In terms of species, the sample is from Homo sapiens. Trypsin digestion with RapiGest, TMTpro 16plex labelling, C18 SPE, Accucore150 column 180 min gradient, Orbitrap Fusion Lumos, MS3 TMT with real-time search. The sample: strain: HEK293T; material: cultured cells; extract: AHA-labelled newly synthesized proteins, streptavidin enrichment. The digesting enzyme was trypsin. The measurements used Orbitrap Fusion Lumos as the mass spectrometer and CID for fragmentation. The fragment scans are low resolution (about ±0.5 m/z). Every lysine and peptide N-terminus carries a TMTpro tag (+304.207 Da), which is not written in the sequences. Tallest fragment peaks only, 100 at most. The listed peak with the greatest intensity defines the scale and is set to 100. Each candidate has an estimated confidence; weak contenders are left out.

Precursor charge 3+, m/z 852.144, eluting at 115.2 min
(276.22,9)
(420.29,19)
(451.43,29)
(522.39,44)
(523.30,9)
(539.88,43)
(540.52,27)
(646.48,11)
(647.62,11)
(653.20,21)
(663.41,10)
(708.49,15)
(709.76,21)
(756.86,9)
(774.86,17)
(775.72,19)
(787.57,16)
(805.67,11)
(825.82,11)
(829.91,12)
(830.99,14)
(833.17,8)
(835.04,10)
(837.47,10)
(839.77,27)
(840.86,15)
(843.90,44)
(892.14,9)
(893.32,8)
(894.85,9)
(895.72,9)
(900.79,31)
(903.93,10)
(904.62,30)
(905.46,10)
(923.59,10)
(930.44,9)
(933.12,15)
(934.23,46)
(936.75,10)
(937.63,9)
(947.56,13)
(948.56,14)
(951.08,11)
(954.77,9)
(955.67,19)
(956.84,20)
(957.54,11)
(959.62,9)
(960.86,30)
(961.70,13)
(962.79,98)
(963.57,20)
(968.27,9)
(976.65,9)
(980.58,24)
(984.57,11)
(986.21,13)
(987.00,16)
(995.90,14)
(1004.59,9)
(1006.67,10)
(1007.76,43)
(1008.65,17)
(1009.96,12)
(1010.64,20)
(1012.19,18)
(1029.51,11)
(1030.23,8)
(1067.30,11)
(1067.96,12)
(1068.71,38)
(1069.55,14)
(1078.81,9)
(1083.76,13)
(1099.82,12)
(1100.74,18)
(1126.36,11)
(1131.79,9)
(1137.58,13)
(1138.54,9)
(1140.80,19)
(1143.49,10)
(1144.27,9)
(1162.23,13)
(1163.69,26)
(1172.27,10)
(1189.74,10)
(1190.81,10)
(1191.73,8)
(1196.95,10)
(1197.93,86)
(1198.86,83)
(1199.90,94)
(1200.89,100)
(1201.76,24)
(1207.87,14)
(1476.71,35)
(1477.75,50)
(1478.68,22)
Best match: DILKPEIMEEIVMETR
Assignment confidence: probable, 90%
Runners-up: none close
Mods: only the fixed ones
Calculated mass: 2553.4043 Da
Cleavages seen: 11 of 15
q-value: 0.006
Labelled peaks:
b4++ 539.88
y12+ 1476.71
b11++ 960.86
b9++ 839.77
b6++ 653.20
b1+ 420.29
y9+ 1137.58
b3+ 646.48
y8+ 1006.67
b15++ 1190.81
b10++ 903.93
y9+ isotope 1138.54
b4+ 1078.81
y2+ 276.22